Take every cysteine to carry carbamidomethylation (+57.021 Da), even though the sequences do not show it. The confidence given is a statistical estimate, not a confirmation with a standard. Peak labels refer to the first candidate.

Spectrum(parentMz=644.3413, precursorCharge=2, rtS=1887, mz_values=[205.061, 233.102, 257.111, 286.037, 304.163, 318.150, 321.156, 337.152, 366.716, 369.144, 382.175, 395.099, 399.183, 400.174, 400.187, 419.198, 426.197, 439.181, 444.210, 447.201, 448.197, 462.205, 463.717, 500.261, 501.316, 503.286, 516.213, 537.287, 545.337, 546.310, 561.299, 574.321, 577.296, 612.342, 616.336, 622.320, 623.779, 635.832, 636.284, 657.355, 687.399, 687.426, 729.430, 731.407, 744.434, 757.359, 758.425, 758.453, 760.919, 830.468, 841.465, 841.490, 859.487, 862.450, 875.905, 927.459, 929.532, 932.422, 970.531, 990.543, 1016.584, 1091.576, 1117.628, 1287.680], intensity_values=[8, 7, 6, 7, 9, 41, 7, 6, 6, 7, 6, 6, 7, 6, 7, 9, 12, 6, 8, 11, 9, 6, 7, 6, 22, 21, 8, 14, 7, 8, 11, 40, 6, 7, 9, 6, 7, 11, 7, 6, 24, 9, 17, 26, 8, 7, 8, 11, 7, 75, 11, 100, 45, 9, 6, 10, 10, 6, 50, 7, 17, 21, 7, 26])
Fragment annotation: y5 501.316, y8 +TAA 744.434, y9 +P 841.490, y10 +E 970.531, b2 +M(ox)G 205.061, b3 +I 318.150, parent-CH4SO^2 612.342, parent-NH3^2 635.832, parent 1287.680
Top hit: M(ox)GIEPTAAALAAR, probability 90%
Mods: oxidation on M1
Intensity explained: 30%
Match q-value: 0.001
Species: Caulobacter vibrioides
Neutral mass: 1286.668 Da
Stretches of unproven order: M1-G2, T6-A8, A9-R13

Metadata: Sample organism: Caulobacter vibrioides NA1000. Sample details: strain: NA1000; material: whole cells. Proteolysis: trypsin. MS/MS acquired on timsTOF Pro.